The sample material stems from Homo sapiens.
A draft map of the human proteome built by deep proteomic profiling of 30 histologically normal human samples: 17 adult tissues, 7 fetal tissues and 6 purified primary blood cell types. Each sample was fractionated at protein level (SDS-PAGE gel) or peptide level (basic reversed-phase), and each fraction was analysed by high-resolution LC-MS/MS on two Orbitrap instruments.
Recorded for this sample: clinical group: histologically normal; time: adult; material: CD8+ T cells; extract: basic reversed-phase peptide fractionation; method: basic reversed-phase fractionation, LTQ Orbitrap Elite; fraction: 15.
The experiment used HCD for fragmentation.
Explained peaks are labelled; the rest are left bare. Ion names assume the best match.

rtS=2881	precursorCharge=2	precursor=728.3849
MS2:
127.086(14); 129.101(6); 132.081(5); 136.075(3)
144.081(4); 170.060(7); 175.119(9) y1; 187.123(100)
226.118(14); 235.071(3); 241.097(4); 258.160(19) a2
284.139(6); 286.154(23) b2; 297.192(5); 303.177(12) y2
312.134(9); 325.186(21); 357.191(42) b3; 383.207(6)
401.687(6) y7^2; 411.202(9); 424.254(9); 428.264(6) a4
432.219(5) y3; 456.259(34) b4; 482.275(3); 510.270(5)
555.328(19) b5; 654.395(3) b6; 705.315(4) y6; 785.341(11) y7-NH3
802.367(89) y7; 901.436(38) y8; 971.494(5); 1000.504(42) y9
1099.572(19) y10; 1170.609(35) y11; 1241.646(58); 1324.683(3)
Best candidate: WVAVVVPSGQ(+0.98)EQR, 0.99
Chemical formula: C65H102N18O20
Theoretical neutral mass: 1454.7518 Da
Share of listed intensity explained: 58%
Cleavages seen: 9 of 12
Measured neutral mass: 1454.755 Da